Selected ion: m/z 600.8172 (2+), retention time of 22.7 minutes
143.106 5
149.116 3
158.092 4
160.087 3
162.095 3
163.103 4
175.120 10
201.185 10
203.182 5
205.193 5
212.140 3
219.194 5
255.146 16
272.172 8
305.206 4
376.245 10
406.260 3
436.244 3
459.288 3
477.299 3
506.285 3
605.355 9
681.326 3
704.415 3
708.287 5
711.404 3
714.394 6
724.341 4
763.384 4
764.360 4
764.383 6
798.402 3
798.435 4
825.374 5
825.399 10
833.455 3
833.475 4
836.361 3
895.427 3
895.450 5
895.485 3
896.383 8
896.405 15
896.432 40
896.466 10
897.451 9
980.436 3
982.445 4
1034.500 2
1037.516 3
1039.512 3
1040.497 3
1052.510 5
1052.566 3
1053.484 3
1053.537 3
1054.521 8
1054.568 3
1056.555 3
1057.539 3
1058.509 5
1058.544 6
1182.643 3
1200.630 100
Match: (itraq8)-ATFSSMPR (high)
Mods: an iTRAQ 8-plex tag on the N-terminus | Calculated monoisotopic mass: 1199.6275 Da | Error: -6.4 ppm | Matched intensity: 17% | Bonds covered: 6 of 7
Peak annotations: 158.092 = y1-NH3, 175.120 = y1, 255.146 = y2-NH3, 272.172 = y2, 376.245 = b1, 459.288 = b2-H2O, 477.299 = b2, 711.404 = b4, 724.341 = y6, 798.435 = b5, 825.399 = y7

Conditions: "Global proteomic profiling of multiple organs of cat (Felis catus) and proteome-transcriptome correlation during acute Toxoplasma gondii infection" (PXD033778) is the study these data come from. In terms of species, the sample is from Felis catus. The sample: time: 7 days post-infection. Proteins were cut into peptides with trypsin. Mass spectrometer: TripleTOF 5600.